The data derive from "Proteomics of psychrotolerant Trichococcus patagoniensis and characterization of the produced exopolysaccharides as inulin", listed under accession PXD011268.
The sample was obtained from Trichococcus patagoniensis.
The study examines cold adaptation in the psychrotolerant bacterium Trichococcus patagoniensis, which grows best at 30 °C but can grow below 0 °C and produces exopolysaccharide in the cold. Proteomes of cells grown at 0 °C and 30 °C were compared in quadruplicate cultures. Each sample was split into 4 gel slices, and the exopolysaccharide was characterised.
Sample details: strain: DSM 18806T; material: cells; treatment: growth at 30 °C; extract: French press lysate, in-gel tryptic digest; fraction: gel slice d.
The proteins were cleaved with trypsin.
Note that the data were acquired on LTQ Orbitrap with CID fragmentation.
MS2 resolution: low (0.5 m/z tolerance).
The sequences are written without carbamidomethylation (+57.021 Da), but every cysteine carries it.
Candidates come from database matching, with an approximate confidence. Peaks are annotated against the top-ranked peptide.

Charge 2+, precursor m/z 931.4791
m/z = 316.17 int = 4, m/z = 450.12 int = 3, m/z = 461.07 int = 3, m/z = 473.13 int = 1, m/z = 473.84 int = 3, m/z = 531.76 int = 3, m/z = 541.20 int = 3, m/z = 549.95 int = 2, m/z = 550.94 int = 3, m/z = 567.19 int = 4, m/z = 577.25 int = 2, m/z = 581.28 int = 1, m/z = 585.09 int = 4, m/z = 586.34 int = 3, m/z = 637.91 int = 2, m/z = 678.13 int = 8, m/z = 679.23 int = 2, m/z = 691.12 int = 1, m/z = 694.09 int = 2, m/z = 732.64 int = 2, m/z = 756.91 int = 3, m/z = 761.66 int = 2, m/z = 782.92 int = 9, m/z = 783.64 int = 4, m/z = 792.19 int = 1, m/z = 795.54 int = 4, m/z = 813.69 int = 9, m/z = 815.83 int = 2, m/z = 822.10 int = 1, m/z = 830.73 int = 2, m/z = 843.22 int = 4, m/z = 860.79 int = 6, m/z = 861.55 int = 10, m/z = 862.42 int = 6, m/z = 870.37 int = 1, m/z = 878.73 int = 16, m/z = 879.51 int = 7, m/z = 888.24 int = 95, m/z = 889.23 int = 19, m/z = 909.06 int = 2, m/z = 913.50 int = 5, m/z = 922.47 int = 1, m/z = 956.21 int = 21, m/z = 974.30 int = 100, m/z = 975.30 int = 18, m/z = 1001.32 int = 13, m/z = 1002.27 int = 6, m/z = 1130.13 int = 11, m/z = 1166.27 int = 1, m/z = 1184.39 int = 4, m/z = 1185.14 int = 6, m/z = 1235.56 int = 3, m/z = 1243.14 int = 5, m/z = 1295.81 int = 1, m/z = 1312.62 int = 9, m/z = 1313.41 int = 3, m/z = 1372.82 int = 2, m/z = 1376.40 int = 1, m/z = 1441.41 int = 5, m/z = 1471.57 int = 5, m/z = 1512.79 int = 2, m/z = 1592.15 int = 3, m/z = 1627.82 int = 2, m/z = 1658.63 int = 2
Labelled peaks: b4-H2O 473.13 | y6 678.13 | y6 isotope 679.23 | b13++ 756.91 | b7-H2O 843.22 | b7 861.55 | b7 isotope 862.42 | b15++ 878.73 | y8 888.24 | y8 isotope 889.23 | b8-H2O 956.21 | b8 974.30 | b8 isotope 975.30 | y9 1001.32 | y9 isotope 1002.27 | y10 1130.13 | b10 1184.39 | b11 1312.62 | b13 1512.79 | b14 1627.82
Proposed peptides: {"EFLTKIELPIQEADES": "99%"}
PTMs: none
Elemental formula: C83H132N18O30
Calculated mass: 1860.9357 Da
Intensity explained: 72%
Backbone bonds with an ion: 8 of 15
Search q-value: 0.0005
From protein: Effector-binding domain-containing protein (C8U37_10620, A0A2T5IM37)
Position in protein: 143-158
Species: Trichococcus patagoniensis
Order not shown by the fragments: E1-I6, P9-I10, E12-A13